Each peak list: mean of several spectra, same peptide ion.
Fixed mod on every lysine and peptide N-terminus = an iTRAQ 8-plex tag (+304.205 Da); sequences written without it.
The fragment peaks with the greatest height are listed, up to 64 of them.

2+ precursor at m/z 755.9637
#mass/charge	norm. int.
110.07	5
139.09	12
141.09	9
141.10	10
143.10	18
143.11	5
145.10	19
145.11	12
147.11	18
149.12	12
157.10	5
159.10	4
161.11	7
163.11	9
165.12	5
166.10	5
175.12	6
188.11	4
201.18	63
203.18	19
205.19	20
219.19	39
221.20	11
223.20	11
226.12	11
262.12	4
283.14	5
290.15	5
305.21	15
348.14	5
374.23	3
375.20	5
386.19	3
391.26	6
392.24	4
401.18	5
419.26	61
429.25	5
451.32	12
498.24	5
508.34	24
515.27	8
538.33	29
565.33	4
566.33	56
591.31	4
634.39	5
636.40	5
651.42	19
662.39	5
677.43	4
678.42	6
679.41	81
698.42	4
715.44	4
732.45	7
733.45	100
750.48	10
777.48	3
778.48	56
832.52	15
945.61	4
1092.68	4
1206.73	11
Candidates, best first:
* NFLVPQGK (prob. 99%)
Monoisotopic mass: 1509.9129 Da
Matched intensity: 55%
Organism: Escherichia coli
Annotation: 226.12 int(PQ); 283.14 int(PQG); 305.21 whole tag; 391.26 a1; 419.26 b1; 451.32 y1; 508.34 y2; 538.33 a2; 566.33 b2; 636.40 y3; 651.42 a3; 662.39 b3-17; 679.41 b3; 715.44 y4-18; 733.45 y4; 750.48 a4; 778.48 b4; 832.52 y5; 945.61 y6; 1092.68 y7

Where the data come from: Biological source: Escherichia coli. Fragmentation was done with HCD.